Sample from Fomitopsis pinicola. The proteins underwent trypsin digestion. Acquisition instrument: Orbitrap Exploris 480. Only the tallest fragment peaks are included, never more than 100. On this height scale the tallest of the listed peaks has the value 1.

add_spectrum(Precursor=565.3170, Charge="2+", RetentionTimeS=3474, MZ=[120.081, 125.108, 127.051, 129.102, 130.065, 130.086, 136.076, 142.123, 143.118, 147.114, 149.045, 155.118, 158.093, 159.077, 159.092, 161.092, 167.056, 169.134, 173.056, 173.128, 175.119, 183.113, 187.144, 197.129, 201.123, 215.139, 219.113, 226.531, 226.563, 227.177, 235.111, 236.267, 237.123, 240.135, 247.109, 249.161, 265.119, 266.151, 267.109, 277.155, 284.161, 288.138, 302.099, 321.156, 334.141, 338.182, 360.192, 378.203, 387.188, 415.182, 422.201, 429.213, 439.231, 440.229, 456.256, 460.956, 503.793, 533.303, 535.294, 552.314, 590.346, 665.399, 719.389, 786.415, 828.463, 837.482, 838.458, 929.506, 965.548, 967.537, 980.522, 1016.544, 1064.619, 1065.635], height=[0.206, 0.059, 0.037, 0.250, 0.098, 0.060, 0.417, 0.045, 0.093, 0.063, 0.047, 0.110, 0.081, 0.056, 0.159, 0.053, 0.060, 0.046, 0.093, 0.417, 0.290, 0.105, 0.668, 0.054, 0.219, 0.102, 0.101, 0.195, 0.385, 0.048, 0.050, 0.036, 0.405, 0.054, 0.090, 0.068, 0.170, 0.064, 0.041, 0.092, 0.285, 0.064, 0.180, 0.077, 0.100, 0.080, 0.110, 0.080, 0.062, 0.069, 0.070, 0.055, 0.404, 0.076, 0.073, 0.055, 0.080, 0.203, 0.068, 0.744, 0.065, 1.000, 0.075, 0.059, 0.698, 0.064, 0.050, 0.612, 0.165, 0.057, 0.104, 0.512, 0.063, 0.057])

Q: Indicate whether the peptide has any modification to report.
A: No modification to report.

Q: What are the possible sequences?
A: LSTYLITYR - 99%

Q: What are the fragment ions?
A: 136.076 = Imm-Y | 158.093 = y(1)-NH3 | 173.128 = a(2) | 175.119 = y(1) | 183.113 = b(2)-H2O | 187.144 = int. IT-CO | 197.129 = int. IT-H2O | 201.123 = b(2) | 215.139 = int. IT | 227.177 = int. LI | 237.123 = int. TY-CO | 247.109 = int. TY-H2O | 249.161 = int. YL-CO | 265.119 = int. TY | 277.155 = int. YL | 284.161 = b(3)-H2O | 321.156 = y(2)-NH3 | 338.182 = y(2) | 360.192 = int. TYL-H2O | 378.203 = int. TYL | 422.201 = y(3)-NH3 | 439.231 = y(3) | 456.256 = y(7)-H2O(2+) | 535.294 = y(4)-NH3 | 552.314 = y(4) | 665.399 = y(5) | 828.463 = y(6) | 929.506 = y(7) | 1016.544 = y(8)

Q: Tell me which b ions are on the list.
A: b2.

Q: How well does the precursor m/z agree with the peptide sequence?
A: Theoretical m/z = 565.3162, thus error = +1.4 ppm.

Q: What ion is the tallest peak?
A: The signal at m/z 665.399 is annotated y(5): the last 5 residues (LITYR), charge 1+.

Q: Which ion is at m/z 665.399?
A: Ion y(5) is the peak at m/z 665.399: the last 5 residues (LITYR), charge 1+.